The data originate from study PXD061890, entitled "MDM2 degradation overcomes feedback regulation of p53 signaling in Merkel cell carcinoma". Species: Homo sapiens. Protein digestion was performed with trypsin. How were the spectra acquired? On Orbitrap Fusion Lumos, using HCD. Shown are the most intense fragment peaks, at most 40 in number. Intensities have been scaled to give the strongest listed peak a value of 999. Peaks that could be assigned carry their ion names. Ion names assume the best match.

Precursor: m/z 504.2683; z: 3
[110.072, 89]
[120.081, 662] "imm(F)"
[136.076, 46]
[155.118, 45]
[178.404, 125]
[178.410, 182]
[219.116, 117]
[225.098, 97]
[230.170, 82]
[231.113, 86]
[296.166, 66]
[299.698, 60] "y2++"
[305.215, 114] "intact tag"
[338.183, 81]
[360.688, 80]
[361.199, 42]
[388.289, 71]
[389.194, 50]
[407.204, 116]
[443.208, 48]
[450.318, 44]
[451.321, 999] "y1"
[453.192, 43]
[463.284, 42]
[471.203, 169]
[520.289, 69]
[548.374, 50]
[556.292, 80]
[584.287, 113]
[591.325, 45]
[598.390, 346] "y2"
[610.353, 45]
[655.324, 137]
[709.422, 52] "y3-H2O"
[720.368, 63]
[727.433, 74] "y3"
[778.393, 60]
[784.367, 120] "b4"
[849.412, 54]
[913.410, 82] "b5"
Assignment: (+304.21)-C(+57.02)DFGEFK(+304.21)
Match confidence: 0.80